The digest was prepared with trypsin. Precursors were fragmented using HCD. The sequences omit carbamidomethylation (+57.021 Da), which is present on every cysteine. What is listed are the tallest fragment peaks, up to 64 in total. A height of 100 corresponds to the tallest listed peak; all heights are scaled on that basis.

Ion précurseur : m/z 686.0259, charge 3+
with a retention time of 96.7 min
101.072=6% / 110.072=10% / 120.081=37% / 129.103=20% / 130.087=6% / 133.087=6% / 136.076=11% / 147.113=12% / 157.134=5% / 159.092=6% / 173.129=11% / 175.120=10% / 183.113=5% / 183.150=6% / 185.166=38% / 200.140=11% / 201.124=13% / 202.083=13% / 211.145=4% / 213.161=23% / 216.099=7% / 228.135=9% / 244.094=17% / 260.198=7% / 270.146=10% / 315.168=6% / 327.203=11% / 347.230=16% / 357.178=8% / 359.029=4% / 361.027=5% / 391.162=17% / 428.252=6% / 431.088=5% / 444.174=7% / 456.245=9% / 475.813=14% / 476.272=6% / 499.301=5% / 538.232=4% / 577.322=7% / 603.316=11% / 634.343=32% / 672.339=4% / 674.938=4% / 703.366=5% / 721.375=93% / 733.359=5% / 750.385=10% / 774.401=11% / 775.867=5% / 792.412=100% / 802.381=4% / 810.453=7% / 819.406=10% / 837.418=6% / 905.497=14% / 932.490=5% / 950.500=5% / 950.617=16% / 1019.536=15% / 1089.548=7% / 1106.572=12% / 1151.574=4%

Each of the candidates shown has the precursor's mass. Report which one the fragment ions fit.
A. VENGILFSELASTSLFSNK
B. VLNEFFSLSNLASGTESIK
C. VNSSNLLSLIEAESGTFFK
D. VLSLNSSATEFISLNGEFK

VLNEFFSLSNLASGTESIK (B).

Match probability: 0.99
Fragment matches: 792.41: y8, 721.38: y7, 185.17: a2, 120.08: F immonium, 634.34: y6, 213.16: b2, 129.10: y1-H2O, 391.16: int NEF, 244.09: int NE, 347.23: y3, 1019.54: y10, 905.50: y9, 201.12: int SL, 202.08: int SN, 1106.57: y11, 147.11: y1, 603.32: b5, 774.40: y8-H2O, 173.13: int SL-CO, 327.20: b3, 200.14: int LN-CO, 819.41: b7-H2O, 750.39: b6, 456.25: b4, 228.14: int LN, 357.18: int LNE, 577.32: y5, 1089.55: y11-NH3, 260.20: y2, 216.10: int ASG, 315.17: int LSN, 476.27: y4, 428.25: a4, 837.42: b7, 130.09: y1-NH3, 703.37: y7-H2O, 183.11: int SL-H2O, 950.50: b8, 733.36: b6-NH3, 932.49: b8-H2O, 538.23: int NEFF, 1151.57: b10